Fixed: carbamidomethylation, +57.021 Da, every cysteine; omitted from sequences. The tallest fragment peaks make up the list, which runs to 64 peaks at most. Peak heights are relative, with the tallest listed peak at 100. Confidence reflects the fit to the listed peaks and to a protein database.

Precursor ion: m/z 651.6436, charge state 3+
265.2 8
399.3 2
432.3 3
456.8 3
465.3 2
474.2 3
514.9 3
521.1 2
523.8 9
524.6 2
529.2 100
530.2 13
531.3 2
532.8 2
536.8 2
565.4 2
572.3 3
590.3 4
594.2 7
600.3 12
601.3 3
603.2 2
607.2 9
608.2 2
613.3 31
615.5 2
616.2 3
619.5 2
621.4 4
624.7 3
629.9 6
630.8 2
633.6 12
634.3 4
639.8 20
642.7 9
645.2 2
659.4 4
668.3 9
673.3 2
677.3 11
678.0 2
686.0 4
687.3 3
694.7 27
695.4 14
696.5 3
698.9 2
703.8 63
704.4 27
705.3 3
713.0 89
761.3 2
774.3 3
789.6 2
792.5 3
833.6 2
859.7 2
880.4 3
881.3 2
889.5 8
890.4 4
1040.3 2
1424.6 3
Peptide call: HPATGTPTTTVDSSAPPCR
Estimated confidence: good, 90%
Runners-up: -
Monoisotopic mass: 1951.9058 Da
Backbone bonds with an ion: 7 of 18
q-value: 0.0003
Stretches of unproven order: H1-T6, P7-V11, P17-R19
Fragment assignments: 529.2 is y4 | 713.0 is b15++ | 703.8 is b15-H2O++ | 694.7 is y13++ | 530.2 is y4 isotope | 633.6 is b13++ | 600.3 is y5 | 677.3 is b14++ | 668.3 is b14-H2O++ | 523.8 is b11-H2O++ | 889.5 is y8 | 265.2 is y4++ | 890.4 is y8 isotope | 590.3 is b12++ | 1424.6 is b15 | 687.3 is y6 | 432.3 is y3 | 601.3 is y5 isotope | 774.3 is y7 | 761.3 is b16++ | 532.8 is b11++ | 565.4 is b6

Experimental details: Conditions of this sample: run type: standard; material: synthetic tryptic peptide pool. Instrument = Orbitrap Fusion ETD; fragmentation = CID. Low-resolution MS/MS; allow 0.5 m/z on fragment masses. No biological sample was used; the peptides were synthesised.